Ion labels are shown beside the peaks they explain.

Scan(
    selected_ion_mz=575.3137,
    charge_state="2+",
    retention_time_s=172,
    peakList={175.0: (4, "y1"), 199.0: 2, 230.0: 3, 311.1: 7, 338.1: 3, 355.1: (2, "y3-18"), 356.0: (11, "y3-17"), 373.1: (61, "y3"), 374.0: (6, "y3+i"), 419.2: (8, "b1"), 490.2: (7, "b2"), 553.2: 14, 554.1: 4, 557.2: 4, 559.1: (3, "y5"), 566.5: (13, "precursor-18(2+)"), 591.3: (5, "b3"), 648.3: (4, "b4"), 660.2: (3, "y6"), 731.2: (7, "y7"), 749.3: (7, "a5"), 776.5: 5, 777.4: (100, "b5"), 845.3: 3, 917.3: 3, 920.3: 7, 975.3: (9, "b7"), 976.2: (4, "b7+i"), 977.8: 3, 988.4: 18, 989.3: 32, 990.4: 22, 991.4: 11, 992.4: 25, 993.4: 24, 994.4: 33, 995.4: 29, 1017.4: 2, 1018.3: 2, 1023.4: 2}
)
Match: [iTRAQ8plex]-NATGEPTR
ID confidence: very high
Mods: an iTRAQ 8-plex tag on the N-terminus; Theoretical neutral mass: 1148.6093 Da; Neutral mass: 1148.613 Da; Residues the ladder does not order: P6-T7

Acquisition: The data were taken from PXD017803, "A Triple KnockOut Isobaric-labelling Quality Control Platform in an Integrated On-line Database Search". Sample species: Saccharomyces cerevisiae. Cleaved with trypsin. Fragmentation method: CID. Expect fragment mass errors of up to 0.5 m/z.